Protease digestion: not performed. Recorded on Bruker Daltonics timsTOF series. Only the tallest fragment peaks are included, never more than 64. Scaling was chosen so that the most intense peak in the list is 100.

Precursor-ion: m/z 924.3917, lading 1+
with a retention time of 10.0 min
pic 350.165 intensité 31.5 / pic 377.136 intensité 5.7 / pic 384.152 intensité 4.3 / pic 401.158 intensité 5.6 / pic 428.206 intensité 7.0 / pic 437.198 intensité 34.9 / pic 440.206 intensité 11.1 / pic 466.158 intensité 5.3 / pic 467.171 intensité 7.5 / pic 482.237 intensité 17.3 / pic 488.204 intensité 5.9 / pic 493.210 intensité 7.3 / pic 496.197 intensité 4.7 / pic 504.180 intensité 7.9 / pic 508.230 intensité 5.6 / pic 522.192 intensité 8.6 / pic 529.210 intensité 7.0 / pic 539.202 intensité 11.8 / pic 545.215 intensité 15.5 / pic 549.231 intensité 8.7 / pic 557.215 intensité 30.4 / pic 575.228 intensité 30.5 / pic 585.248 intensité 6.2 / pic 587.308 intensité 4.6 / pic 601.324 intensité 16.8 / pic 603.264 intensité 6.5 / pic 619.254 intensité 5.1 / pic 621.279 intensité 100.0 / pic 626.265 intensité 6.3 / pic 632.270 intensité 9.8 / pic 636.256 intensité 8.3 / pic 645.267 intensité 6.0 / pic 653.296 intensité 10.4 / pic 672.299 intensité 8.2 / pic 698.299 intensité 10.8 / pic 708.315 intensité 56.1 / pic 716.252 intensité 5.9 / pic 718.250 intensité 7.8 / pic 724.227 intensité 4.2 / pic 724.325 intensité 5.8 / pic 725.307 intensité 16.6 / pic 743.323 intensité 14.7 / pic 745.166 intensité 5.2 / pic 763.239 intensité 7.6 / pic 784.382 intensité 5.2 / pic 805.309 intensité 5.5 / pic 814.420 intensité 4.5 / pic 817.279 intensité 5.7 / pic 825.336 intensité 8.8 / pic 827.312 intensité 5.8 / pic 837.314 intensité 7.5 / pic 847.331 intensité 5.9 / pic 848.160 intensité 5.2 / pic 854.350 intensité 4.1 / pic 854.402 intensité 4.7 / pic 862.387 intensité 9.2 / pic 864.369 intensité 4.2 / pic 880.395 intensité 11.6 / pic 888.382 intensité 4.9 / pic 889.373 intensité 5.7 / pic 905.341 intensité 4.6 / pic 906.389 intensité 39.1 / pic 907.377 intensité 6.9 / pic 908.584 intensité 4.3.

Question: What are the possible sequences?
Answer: SESPSSPAY (99%)

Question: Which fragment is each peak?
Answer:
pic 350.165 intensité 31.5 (y3+) / pic 377.136 intensité 5.7 (unassigned) / pic 384.152 intensité 4.3 (unassigned) / pic 401.158 intensité 5.6 (b4+) / pic 428.206 intensité 7.0 (unassigned) / pic 437.198 intensité 34.9 (y4+) / pic 440.206 intensité 11.1 (int PSSPA) / pic 466.158 intensité 5.3 (unassigned) / pic 467.171 intensité 7.5 (unassigned) / pic 482.237 intensité 17.3 (unassigned) / pic 488.204 intensité 5.9 (b5+) / pic 493.210 intensité 7.3 (unassigned) / pic 496.197 intensité 4.7 (unassigned) / pic 504.180 intensité 7.9 (unassigned) / pic 508.230 intensité 5.6 (unassigned) / pic 522.192 intensité 8.6 (unassigned) / pic 529.210 intensité 7.0 (unassigned) / pic 539.202 intensité 11.8 (unassigned) / pic 545.215 intensité 15.5 (unassigned) / pic 549.231 intensité 8.7 (unassigned) / pic 557.215 intensité 30.4 (b6-H2O+) / pic 575.228 intensité 30.5 (b6+) / pic 585.248 intensité 6.2 (unassigned) / pic 587.308 intensité 4.6 (unassigned) / pic 601.324 intensité 16.8 (unassigned) / pic 603.264 intensité 6.5 (y6-H2O+) / pic 619.254 intensité 5.1 (unassigned) / pic 621.279 intensité 100.0 (y6+) / pic 626.265 intensité 6.3 (unassigned) / pic 632.270 intensité 9.8 (unassigned) / pic 636.256 intensité 8.3 (unassigned) / pic 645.267 intensité 6.0 (unassigned) / pic 653.296 intensité 10.4 (unassigned) / pic 672.299 intensité 8.2 (b7+) / pic 698.299 intensité 10.8 (unassigned) / pic 708.315 intensité 56.1 (y7+) / pic 716.252 intensité 5.9 (unassigned) / pic 718.250 intensité 7.8 (unassigned) / pic 724.227 intensité 4.2 (unassigned) / pic 724.325 intensité 5.8 (unassigned) / pic 725.307 intensité 16.6 (b8-H2O+) / pic 743.323 intensité 14.7 (b8+) / pic 745.166 intensité 5.2 (unassigned) / pic 763.239 intensité 7.6 (unassigned) / pic 784.382 intensité 5.2 (unassigned) / pic 805.309 intensité 5.5 (unassigned) / pic 814.420 intensité 4.5 (unassigned) / pic 817.279 intensité 5.7 (unassigned) / pic 825.336 intensité 8.8 (unassigned) / pic 827.312 intensité 5.8 (unassigned) / pic 837.314 intensité 7.5 (unassigned) / pic 847.331 intensité 5.9 (unassigned) / pic 848.160 intensité 5.2 (unassigned) / pic 854.350 intensité 4.1 (unassigned) / pic 854.402 intensité 4.7 (unassigned) / pic 862.387 intensité 9.2 (unassigned) / pic 864.369 intensité 4.2 (unassigned) / pic 880.395 intensité 11.6 (unassigned) / pic 888.382 intensité 4.9 (unassigned) / pic 889.373 intensité 5.7 (unassigned) / pic 905.341 intensité 4.6 (unassigned) / pic 906.389 intensité 39.1 (prec-H2O+) / pic 907.377 intensité 6.9 (prec-NH3+) / pic 908.584 intensité 4.3 (unassigned).

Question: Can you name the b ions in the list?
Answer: b4, b5, b6, b7 and b8.

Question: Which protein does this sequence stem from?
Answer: SH2 domain-containing protein 3C (SH2D3C, Q8N5H7), residues 411 to 419.

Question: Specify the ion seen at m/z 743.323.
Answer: Ion: b8+. m/z: 743.323. Corresponds to the first 8 residues (SESPSSPA), charge 1+.

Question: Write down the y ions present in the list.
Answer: y3, y4, y6 and y7.